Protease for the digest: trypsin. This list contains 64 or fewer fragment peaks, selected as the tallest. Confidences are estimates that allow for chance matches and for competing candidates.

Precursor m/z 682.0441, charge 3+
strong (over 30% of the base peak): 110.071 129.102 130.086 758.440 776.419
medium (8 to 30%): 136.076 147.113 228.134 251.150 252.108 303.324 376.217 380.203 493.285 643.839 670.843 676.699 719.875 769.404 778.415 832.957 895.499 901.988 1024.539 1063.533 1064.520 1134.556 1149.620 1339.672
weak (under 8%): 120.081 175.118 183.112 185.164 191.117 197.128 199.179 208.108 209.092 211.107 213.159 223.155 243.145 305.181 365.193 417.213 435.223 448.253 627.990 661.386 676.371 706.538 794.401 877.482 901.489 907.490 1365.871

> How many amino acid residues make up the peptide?
Length: 19 residues.

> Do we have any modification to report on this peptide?
Negative.

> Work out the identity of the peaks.
147.11 y1 +K, 305.18 y3 +SA, 376.22 y4 +A, 661.39 y7 +ATI, 758.44 y8 +P, 895.50 y9 +H, 448.25 y9 2+, 1024.54 y10 +E, 1339.67 y13 +SEV, 719.88 y14 2+ +V, 776.42 y15 2+ +I, 832.96 y16 2+ +I, 901.49 y17 2+ +H, 243.15 b2 +KN, 380.20 b3 +H, 493.29 b4 +I, 1149.62 b10, 643.84 b11 2+ +H, 778.42 b14 2+ +PAT, 129.10 y1-H2O, 130.09 y1-NH3, 877.48 y9-H2O, 769.40 b14-H2O 2+, 676.37 p-NH3 3+, 185.16 int IV-CO, 213.16 int IV, 223.16 int HI-CO, 251.15 int HI, 252.11 int NH, 365.19 int NHI, 110.07 Imm-H

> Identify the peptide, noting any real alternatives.
KNHIIVSEVEHPATIASAK
Posterior probability: 99%